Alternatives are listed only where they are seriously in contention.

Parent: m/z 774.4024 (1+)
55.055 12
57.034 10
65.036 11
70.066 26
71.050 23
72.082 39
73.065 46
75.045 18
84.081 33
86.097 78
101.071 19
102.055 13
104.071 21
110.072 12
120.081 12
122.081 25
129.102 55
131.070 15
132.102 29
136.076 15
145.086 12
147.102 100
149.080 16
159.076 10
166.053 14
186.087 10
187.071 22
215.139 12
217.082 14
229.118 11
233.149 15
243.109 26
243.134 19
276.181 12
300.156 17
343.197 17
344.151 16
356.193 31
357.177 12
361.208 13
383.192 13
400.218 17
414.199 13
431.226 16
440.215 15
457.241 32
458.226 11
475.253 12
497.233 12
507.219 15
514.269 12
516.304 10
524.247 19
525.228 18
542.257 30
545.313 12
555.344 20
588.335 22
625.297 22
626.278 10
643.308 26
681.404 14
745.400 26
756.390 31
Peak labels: 132.10 = y1, 233.15 = y2, 361.21 = y3, 475.25 = y5, 588.34 = y6, 187.07 = b2, 300.16 = b3, 357.18 = b4, 414.20 = b5, 542.26 = b6, 643.31 = b7, 215.14 = y2-18, 343.20 = y3-18, 400.22 = y4-18, 457.24 = y5-18, 458.23 = y5-17, 524.25 = b6-18, 525.23 = b6-17, 625.30 = b7-18, 626.28 = b7-17, 159.08 = a2, 756.39 = parent-18, 243.11 = internal GGQ, 356.19 = internal LGGQ, 86.10 = imm. L/I, 101.07 = imm. Q, 102.06 = imm. E
Putative peptide: GELGGQTL - moderate; alternatively GEINQTL - very weak

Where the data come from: Sample species: Homo sapiens. The sample: strain: HMy2.C1R transfected with HLA-B*40:02; material: B lymphoblastoid cells; extract: HLA class I-bound peptides (W6/32 immunoaffinity, acid elution). Protease: none. Precursors were fragmented using HCD; instrument: Q Exactive.